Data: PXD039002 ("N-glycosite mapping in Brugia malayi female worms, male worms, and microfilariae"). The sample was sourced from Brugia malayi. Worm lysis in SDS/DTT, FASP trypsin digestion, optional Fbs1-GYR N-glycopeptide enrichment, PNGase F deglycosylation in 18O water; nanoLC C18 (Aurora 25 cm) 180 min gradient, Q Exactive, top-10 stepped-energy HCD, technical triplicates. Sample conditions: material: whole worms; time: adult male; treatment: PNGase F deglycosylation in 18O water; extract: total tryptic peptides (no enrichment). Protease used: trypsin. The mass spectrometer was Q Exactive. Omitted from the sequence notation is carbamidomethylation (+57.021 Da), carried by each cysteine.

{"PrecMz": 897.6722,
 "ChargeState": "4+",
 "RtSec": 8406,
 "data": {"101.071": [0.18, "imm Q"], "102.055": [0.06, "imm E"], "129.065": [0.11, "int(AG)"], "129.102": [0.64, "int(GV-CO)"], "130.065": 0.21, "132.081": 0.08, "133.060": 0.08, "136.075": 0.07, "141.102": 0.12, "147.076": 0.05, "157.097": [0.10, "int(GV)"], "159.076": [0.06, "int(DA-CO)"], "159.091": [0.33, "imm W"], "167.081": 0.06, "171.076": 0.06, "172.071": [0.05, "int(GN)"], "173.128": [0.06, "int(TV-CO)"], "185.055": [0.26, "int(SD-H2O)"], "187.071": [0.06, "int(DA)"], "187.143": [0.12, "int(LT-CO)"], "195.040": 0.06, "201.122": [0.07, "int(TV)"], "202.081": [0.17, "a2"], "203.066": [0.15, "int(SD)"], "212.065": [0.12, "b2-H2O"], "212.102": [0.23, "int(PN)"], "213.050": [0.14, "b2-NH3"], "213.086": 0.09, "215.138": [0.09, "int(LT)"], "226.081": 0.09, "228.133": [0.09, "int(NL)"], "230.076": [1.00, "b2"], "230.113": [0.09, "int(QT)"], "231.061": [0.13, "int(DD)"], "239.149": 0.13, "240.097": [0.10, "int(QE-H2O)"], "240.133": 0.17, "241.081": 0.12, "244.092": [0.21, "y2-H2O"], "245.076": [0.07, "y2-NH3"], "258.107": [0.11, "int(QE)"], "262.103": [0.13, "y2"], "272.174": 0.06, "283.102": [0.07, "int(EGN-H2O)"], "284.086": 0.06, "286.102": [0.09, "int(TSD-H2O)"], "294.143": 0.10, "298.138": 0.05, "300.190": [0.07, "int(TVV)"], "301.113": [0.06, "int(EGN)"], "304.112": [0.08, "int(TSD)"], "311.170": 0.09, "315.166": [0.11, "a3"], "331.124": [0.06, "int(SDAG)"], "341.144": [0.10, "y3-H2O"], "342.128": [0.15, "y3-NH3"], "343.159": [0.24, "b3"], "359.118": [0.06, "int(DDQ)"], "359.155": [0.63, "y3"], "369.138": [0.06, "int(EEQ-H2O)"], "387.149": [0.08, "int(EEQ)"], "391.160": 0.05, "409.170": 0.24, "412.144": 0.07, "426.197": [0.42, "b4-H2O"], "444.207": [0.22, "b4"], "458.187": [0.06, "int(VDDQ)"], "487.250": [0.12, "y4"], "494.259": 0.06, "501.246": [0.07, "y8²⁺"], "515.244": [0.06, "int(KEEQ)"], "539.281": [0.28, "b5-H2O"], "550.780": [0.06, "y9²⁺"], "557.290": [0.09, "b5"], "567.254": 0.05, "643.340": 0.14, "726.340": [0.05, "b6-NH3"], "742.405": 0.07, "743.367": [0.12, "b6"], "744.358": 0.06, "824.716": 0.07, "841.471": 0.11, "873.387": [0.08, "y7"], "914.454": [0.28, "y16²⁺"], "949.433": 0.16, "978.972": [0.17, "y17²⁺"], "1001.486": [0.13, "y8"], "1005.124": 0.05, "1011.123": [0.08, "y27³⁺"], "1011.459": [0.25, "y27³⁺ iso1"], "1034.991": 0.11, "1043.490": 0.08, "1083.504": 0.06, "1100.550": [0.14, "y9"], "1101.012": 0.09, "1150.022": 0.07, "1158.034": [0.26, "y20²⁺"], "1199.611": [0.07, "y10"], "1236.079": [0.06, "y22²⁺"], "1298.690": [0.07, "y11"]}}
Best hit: DNLTLWTSDAGVDDQEGNEQTVVVKEEQKPNE (prob. 0.99)
Molecular formula: C150H235N41O61 | Monoisotopic mass: 3586.6547 Da | Bond coverage: 17 of 31 | Observed mass: 3586.660 Da